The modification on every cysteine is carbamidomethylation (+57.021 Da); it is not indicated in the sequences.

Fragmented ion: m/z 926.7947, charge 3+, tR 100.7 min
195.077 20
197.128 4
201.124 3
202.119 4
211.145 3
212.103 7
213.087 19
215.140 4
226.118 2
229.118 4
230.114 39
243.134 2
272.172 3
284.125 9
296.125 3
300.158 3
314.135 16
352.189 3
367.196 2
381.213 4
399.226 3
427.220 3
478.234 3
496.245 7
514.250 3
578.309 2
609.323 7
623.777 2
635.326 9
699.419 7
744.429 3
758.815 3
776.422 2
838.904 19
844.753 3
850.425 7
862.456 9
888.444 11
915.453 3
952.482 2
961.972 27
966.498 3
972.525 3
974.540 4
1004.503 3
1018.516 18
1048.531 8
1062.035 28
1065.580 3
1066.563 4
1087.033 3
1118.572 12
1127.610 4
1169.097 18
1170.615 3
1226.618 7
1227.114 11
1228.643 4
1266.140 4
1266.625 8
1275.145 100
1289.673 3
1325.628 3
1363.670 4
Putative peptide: TQPDTLSIFVGWSEGRPVCSSWIR (prob. 0.90)
Modifications: only the fixed ones
Calculated mass: 2777.3595 Da
Intensity explained: 71%
Backbone bonds with an ion: 11 of 23
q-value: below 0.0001
Protein's organism: Myxococcus xanthus
Observed mass: 2777.362 Da
Peak identities: y22++ at 1275.145, b2 at 230.114, y18++ at 1062.035, y16++ at 961.972, y14++ at 838.904, b2-NH3 at 213.087, y20++ at 1169.097, y17++ at 1018.516, internal PDT at 314.135, y19++ at 1118.572, y15++ at 888.444, y21++ 13C at 1227.114, y22-NH3++ at 1266.625, b2-H2O at 212.103, y22+++ at 850.425, y10++ at 609.323, y21++ at 1226.618, internal TL at 215.140, internal PV at 197.128, a2 at 202.119, y22-H2O++ at 1266.140, internal LS at 201.124, internal PDT-H2O at 296.125, internal PDTL at 427.220, y8 at 1004.503, internal PDTLS at 514.250, internal QP at 226.118

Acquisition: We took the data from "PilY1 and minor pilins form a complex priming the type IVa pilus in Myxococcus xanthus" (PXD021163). Source species: Myxococcus xanthus DK 1622. Recorded for this sample: strain: DK1622 derivative. The protease here was trypsin. The experiment used Q Exactive as its mass spectrometer.